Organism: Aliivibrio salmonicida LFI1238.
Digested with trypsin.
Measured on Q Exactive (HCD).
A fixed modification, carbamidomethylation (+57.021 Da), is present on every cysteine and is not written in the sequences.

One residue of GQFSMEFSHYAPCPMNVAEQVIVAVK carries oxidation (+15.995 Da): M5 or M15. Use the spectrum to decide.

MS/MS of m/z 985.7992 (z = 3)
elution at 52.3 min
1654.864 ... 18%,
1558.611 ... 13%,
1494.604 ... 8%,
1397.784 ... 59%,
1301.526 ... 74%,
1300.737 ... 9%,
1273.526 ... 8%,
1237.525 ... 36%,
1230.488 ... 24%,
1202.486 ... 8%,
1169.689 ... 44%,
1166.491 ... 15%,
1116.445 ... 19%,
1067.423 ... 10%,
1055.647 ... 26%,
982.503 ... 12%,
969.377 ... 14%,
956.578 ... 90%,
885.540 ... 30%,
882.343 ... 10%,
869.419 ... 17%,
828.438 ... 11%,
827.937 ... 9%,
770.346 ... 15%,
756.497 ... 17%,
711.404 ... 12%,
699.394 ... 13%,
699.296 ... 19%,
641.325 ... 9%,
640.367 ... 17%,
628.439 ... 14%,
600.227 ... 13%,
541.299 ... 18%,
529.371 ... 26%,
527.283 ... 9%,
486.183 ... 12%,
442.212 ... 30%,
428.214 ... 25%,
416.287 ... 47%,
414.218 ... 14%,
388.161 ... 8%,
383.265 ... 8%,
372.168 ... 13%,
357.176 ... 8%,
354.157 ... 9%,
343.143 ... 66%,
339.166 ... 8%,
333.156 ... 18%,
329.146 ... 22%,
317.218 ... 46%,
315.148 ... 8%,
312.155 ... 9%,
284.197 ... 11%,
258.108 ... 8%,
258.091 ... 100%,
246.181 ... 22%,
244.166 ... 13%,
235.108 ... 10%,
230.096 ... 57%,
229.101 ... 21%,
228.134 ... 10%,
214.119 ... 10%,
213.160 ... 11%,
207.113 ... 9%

The site that agrees with b10+ at 1230.488, b11+ at 1301.526 and y13+ at 1397.784 is M5 and not M15. The site is M5: GQFSM[Oxidation]EFSHYAPCPMNVAEQVIVAVK.

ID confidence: near certain
Marked peaks:
m/z 246.181: y2+
m/z 317.218: y3+
m/z 416.287: y4+
m/z 529.371: y5+
m/z 628.439: y6+
m/z 756.497: y7+
m/z 885.540: y8+
m/z 956.578: y9+
m/z 1055.647: y10+
m/z 1169.689: y11+
m/z 1300.737: y12+
m/z 1397.784: y13+
m/z 699.394: y13++
m/z 1654.864: y15+
m/z 827.937: y15++
m/z 333.156: b3+
m/z 1067.423: b9+
m/z 1230.488: b10+
m/z 1301.526: b11+
m/z 1558.611: b13+
m/z 315.148: b3-H2O+
m/z 1166.491: b10-CH4SO+
m/z 1237.525: b11-CH4SO+
m/z 1494.604: b13-CH4SO+
m/z 1202.486: a10+
m/z 1273.526: a11+
m/z 207.113: int(FS-CO)
m/z 213.160: int(VI)
m/z 214.119: int(NV)
m/z 228.134: int(QV)
m/z 229.101: int(PM)
m/z 230.096: int(PC-CO)
m/z 235.108: int(FS)
m/z 258.091: int(PC)
m/z 258.108: int(EQ)
m/z 284.197: int(IVA)
m/z 329.146: int(AEQ)
m/z 339.166: int(EQV-H2O)
m/z 343.143: int(PMN)
m/z 354.157: int(FSH-H2O)
m/z 357.176: int(EQV)
m/z 372.168: int(FSH)
m/z 383.265: int(VIVA)
m/z 388.161: int(SHY)
m/z 428.214: int(VAEQ)
m/z 442.212: int(PMNV)
m/z 486.183: int(PCPM)
m/z 600.227: int(PCPMN)
m/z 699.296: int(PCPMNV)
m/z 828.438: y15++ isotope